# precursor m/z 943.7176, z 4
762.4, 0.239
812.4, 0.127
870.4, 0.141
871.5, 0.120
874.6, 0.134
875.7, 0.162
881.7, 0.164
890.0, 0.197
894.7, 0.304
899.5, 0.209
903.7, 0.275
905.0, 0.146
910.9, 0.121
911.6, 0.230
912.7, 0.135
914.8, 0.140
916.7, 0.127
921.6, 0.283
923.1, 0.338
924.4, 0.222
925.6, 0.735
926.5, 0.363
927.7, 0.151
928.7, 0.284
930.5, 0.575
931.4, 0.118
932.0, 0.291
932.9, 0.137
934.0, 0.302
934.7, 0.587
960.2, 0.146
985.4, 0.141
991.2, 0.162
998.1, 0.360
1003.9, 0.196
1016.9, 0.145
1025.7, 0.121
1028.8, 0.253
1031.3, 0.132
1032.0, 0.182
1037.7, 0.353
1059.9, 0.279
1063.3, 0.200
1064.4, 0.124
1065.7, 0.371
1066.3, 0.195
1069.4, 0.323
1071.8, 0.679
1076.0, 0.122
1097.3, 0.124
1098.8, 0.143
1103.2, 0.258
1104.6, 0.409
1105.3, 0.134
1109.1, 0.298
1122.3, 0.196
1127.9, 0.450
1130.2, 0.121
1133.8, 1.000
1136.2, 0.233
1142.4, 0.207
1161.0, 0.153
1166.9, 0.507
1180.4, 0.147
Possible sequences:
1. SGEVSVELNDTDSSAATKKTAAWNSGTSTLTITVNSK at M+1 (0.45)
2. SGEVSVELN[+0.9840]DTDSSAATKKTAAWNSGTSTLTITVNSK (0.25)
3. SGEVSVELNDTDSSAATKKTAAWN[+0.9840]SGTSTLTITVNSK (0.10)
Precursor neutral mass: 3770.841 Da (M+1 peak)
Fragment annotation (best match): y7 (762.4) | y8 (875.7) | b31 3+ or b21-H2O 2+ (1037.7) | y31 3+ (1071.8) | y21 2+ (1105.3) | y33 3+ (1133.8)

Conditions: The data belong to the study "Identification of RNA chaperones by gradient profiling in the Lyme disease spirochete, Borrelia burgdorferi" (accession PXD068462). The sample comes from Borreliella burgdorferi. Recorded for this sample: run type: fraction series; strain: B31-5A4; material: cell lysate; medium: BSK-II medium; extract: glycerol gradient 10-40% fraction; fraction: fraction 1. Protease: trypsin. These are CID spectra acquired on LTQ Orbitrap Velos. Expect fragment mass errors of up to 0.5 m/z.